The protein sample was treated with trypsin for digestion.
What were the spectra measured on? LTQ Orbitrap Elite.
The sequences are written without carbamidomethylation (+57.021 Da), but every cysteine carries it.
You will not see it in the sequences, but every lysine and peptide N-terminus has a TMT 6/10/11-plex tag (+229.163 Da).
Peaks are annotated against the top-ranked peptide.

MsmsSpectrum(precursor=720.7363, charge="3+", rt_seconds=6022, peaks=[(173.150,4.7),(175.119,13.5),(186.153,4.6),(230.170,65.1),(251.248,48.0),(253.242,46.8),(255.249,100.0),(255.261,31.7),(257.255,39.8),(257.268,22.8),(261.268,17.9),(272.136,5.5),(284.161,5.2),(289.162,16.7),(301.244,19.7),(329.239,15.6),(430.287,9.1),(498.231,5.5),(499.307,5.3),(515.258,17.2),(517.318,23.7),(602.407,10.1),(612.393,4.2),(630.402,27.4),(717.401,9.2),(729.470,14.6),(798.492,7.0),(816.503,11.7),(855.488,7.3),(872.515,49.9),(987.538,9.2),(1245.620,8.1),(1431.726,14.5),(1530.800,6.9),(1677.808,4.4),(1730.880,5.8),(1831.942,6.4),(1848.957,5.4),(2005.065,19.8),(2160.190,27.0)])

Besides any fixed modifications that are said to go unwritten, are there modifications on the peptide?
No, none.

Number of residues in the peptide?
Residue count: 15.

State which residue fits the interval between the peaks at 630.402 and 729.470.
The difference is 99.068, which corresponds to valine (V), residue mass 99.068.

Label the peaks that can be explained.
175.119,y1+
230.170,tag ion
272.136,y2-NH3+
289.162,y2+
301.244,a1+
329.239,b1+
430.287,b2+
498.231,y4-NH3+
499.307,b3-H2O+
515.258,y4+
517.318,b3+
602.407,a4+
612.393,b4-H2O+
630.402,b4+
729.470,b5+
798.492,b6-H2O+
816.503,b6+
855.488,y5-NH3+
872.515,y5+
987.538,y6+
1245.620,y8+
1431.726,y10+
1530.800,y11+
2160.190,p+

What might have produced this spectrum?
VTSLVSVEEDKPENR (high)